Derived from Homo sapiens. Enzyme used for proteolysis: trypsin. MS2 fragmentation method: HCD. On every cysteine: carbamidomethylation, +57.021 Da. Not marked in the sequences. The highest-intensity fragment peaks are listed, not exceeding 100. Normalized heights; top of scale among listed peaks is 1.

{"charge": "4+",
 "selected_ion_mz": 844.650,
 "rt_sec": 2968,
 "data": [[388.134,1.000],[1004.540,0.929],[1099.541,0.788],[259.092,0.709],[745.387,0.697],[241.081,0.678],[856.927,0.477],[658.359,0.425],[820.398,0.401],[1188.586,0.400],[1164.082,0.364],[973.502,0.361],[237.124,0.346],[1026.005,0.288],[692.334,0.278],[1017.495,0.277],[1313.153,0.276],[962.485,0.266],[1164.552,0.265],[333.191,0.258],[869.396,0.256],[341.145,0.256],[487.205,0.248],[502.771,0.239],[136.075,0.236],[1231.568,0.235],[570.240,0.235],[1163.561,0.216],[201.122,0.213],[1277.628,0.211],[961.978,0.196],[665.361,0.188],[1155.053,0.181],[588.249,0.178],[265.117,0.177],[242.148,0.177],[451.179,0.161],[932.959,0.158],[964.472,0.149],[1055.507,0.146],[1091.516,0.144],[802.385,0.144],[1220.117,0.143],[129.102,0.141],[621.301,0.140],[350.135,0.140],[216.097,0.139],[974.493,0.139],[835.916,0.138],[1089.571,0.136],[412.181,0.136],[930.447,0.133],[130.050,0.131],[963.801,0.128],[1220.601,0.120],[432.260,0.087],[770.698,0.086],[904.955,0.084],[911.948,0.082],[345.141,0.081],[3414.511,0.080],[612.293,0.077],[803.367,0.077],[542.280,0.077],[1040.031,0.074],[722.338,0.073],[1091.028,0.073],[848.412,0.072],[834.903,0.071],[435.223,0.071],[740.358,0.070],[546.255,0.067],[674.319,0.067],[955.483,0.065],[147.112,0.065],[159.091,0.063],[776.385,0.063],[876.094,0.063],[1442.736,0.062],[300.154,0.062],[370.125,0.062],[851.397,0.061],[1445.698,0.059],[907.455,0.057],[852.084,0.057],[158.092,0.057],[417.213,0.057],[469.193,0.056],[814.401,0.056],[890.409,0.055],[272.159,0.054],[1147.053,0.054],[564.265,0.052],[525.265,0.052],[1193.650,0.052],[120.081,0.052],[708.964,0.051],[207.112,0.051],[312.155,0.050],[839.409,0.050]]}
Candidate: (+42.01)-SEEVTYADLQFQNSSEMEKIPEIGKFGEK
Match confidence: 99%
Mods: acetylation on the N-terminus
Protein's organism: Homo sapiens
Observed mass: 3374.571 Da
Order taken from the database: S14-I20, P21-I23, G24-E28
Matched peaks:
imm(F) 120.081
y1-18 129.102
b1 130.050
imm(Y) 136.075
y1 147.112
VT internal 201.122
TY-28 internal 237.124
b2-18 241.081
LQ internal 242.148
b2 259.092
TY internal 265.117
ADL internal 300.154
GKF internal 333.191
YAD internal 350.135
b3-18 370.125
b3 388.134
VTYA internal 435.223
TYAD internal 451.179
b4-18 469.193
b4 487.205
y9^2 502.771
b5-18 570.240
b5 588.249
y6 665.361
y22^3 852.084
y16^2 904.955
y17^2 961.978
y17^2+i 962.485
y25^3 963.801
y9 1004.540
y18-17^2 1017.495
y18^2 1026.005
y19-17^2 1091.028
y19^2 1099.541
y20-17^2 1155.053
y20^2 1163.561
y21^2 1220.117
y22^2 1277.628
y23^2 1313.153